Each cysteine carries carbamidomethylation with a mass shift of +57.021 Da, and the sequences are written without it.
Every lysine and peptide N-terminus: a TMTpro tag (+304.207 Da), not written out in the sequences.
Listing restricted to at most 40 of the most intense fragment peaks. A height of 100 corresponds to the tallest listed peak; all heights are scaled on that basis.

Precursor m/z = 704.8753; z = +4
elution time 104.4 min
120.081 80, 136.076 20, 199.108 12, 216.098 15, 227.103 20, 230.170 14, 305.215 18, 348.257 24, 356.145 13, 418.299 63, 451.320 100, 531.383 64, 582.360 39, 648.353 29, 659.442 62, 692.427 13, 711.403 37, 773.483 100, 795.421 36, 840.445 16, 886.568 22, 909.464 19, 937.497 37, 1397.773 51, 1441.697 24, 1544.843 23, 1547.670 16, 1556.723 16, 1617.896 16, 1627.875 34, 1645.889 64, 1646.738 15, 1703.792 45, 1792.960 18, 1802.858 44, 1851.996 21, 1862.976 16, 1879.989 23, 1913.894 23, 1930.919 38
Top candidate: ILQNIQVFDFTFSPEEMK and a sodium ion in place of a proton (+21.982 Da), position not fixed by the fragments (0.90)
Protein: Aldo-keto reductase family 1 member A1 (Akr1a1, P51635) | Protein positions: 270-287 | Observed mass: 2815.472 Da
Assignments: 451.320 -> y1; 582.360 -> y2; 711.403 -> y3; 840.445 -> y4; 937.497 -> y5; 1556.723 -> y10; 1703.792 -> y11; 1802.858 -> y12; 1930.919 -> y13; 418.299 -> b1; 531.383 -> b2; 659.442 -> b3; 773.483 -> b4; 886.568 -> b5; 1397.773 -> b9; 1544.843 -> b10; 1645.889 -> b11; 1792.960 -> b12; 1879.989 -> b13; 1913.894 -> y13-NH3; 1627.875 -> b11-H2O; 1862.976 -> b13-NH3; 1617.896 -> a11; 1851.996 -> a13; 199.108 -> int PE-CO; 227.103 -> int PE; 356.145 -> int PEE; 120.081 -> immonium F; 305.215 -> tag ion

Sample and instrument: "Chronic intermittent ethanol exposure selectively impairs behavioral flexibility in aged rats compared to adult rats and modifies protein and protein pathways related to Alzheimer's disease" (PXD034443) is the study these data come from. The sample under study is from Rattus norvegicus. Recorded for this sample: material: hippocampus; time: young adult (8 weeks old at start); tmt mix: ethanol gavage and water gavage rats; fraction: 13. Proteins were proteolysed with trypsin. The instrument used was Q Exactive HF.